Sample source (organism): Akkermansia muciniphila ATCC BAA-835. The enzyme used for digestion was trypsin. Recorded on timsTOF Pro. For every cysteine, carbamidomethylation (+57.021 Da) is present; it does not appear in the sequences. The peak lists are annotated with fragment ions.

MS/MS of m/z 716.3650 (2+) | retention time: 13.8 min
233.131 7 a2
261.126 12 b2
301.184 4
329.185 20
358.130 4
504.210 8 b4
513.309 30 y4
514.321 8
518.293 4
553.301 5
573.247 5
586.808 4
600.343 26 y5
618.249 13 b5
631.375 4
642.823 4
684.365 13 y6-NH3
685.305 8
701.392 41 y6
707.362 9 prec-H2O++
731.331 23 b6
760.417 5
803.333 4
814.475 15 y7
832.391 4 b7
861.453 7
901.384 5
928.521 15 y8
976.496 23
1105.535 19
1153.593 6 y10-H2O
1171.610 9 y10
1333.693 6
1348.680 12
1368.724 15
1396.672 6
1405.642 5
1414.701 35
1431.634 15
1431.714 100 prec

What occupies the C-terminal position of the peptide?
That is arginine (R).

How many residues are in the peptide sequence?
12 amino acid residues.

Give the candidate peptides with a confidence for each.
M[+15.9949]INENLTSPQLR (high)
Likely also present: SGALEDTELSAVNK, charge 2, m/z 717.36; its peaks: 518.29 = y5, 573.25 = b6, 631.38 = y6, 760.42 = y7, 803.33 = b8, 976.50 = y9, 1105.54 = y10